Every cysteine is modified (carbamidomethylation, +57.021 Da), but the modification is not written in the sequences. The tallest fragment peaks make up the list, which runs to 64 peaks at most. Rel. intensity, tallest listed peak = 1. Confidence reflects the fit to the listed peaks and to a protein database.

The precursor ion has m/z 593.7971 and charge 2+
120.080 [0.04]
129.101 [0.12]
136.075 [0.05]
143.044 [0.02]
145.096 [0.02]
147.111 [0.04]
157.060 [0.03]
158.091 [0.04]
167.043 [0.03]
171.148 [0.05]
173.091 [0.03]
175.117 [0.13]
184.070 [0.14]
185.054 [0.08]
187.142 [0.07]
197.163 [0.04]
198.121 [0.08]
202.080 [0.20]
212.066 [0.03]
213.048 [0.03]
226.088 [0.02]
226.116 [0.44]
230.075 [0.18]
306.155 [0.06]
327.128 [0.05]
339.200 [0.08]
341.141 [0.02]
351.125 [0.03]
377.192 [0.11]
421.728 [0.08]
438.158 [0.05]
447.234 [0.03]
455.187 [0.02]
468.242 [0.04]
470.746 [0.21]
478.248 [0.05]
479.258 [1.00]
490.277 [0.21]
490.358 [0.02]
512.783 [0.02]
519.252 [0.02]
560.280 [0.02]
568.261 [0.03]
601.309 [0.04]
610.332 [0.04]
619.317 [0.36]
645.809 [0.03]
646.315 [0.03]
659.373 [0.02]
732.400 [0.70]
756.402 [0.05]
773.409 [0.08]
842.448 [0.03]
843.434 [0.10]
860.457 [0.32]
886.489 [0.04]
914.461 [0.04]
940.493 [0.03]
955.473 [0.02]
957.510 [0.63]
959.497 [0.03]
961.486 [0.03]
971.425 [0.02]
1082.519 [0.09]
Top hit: NDPQLELAMR [99%]
Modifications: none
Elemental formula: C49H83N15O17S
Bond coverage: 8 of 9
Order not shown by the fragments: N1-D2
Explained peaks:
m/z 479.258: y8++
m/z 732.400: y6+
m/z 957.510: y8+
m/z 226.116: PQ internal
m/z 619.317: y5+
m/z 860.457: y7+
m/z 490.277: y4+
m/z 470.746: y8-NH3++
m/z 202.080: a2+
m/z 230.075: b2+
m/z 175.117: y1+
m/z 377.192: y3+
m/z 843.434: y7-NH3+
m/z 198.121: PQ-CO internal
m/z 339.200: PQL internal
m/z 421.728: y7-H2O++
m/z 306.155: y2+
m/z 327.128: b3+
m/z 438.158: b4-NH3+
m/z 468.242: PQLE internal
m/z 601.309: y5-H2O+
m/z 158.091: y1-NH3+
m/z 842.448: y7-H2O+
m/z 568.261: b5+
m/z 213.048: b2-NH3+
m/z 212.066: b2-H2O+
m/z 455.187: b4+
m/z 341.141: DPQ internal

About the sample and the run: Protease for the digest: trypsin. Fragmentation was carried out by HCD, with Orbitrap Exploris 480 as the instrument.